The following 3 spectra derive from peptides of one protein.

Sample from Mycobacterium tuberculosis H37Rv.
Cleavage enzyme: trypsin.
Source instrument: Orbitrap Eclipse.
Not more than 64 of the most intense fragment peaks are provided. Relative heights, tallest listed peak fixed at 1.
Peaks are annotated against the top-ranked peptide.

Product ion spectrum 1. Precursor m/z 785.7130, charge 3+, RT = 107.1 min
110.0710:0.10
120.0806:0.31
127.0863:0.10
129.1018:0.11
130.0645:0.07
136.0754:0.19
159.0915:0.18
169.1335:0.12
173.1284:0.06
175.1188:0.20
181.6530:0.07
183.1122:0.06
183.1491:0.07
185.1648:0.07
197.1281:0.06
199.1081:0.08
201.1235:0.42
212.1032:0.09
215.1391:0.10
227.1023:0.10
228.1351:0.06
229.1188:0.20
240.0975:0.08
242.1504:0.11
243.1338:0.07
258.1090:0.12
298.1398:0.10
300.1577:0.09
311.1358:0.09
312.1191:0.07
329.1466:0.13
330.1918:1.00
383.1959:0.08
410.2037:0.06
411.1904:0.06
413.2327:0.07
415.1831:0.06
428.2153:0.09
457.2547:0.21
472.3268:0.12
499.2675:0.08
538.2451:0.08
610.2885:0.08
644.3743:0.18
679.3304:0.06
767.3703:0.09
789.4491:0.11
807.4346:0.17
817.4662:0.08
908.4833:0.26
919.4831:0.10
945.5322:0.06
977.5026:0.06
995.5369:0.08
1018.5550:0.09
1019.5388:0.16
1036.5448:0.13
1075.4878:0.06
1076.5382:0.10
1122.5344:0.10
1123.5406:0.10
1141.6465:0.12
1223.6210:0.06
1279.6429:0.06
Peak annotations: [(175.1188, "y1"), (472.3268, "y4"), (644.3743, "y6"), (807.4346, "y7"), (908.4833, "y8"), (1036.5448, "y9"), (1279.6429, "y11"), (229.1188, "b2"), (300.1577, "b3"), (415.1831, "b4"), (201.1235, "a2"), (136.0754, "Imm-Y"), (159.0915, "Imm-W")]
Peptide candidates:
  DLADYIQEQGWQTYGDVVVR [0.99]

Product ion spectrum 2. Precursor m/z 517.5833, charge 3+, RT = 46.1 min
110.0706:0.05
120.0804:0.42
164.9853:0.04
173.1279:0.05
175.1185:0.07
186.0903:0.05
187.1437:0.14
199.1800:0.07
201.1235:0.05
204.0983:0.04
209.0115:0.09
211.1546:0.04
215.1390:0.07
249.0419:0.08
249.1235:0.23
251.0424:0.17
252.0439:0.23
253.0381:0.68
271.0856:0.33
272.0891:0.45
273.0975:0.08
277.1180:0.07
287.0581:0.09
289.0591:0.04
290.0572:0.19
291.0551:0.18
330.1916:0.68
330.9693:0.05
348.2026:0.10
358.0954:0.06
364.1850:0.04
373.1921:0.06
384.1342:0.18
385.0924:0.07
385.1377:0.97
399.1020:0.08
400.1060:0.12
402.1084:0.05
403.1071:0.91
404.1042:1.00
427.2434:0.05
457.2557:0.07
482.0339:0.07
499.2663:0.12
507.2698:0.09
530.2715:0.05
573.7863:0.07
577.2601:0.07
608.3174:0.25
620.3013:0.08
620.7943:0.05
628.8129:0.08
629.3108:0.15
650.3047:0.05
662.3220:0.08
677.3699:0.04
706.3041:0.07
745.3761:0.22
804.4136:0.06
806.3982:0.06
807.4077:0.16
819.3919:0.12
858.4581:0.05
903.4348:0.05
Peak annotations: [(175.1185, "y1"), (507.2698, "y4"), (608.3174, "y5"), (745.3761, "y6"), (373.1921, "y6^2"), (858.4581, "y7"), (530.2715, "y9^2"), (573.7863, "y10^2"), (277.1180, "b2"), (364.1850, "y6-H2O^2"), (628.8129, "y11-H2O^2"), (629.3108, "y11-NH3^2"), (249.1235, "a2"), (110.0706, "Imm-H"), (120.0804, "Imm-F")]
Peptide candidates:
  FEQSSNLHTGQFR [0.99]

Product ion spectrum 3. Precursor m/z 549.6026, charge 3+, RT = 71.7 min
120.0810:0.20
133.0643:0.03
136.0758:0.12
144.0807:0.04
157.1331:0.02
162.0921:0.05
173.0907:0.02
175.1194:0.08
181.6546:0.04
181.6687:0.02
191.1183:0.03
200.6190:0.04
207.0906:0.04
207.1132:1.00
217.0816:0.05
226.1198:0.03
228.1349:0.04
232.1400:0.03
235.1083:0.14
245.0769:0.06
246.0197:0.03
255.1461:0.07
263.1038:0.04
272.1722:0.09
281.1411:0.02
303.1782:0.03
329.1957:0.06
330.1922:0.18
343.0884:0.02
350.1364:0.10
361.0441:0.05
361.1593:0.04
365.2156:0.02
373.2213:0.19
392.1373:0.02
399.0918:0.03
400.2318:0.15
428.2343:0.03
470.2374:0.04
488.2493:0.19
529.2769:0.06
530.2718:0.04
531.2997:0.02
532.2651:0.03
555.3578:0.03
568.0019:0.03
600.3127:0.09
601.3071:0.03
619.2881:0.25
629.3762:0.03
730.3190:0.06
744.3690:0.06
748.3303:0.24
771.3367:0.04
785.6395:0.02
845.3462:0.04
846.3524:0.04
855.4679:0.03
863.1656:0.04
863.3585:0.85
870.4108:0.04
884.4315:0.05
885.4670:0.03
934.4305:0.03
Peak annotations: [(175.1194, "y1"), (232.1400, "y2"), (303.1782, "y3"), (400.2318, "y4"), (200.6190, "y4^2"), (529.2769, "y5"), (600.3127, "y6"), (934.4305, "y10"), (488.2493, "b5"), (884.4315, "b10"), (470.2374, "b5-H2O"), (136.0758, "Imm-Y")]
Peptide candidates:
  VPGYAPQGGGYAEPAGR [0.99]
Likely also present: SFDEMDTPR/2 at m/z 549.23, with b2 235.1083, y2 272.1722, b3 350.1364, y3 373.2213, y5 619.2881, y6 748.3303, y7 863.3585

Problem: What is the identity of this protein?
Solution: FHA domain-containing protein FhaA (fhaA, P71590).

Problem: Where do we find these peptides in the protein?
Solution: DLADYIQEQGWQTYGDVVVR (88-107), FEQSSNLHTGQFR (108-120), VPGYAPQGGGYAEPAGR (385-401).

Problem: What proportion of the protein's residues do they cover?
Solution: Residue count: 50 covered of 527 total (9%).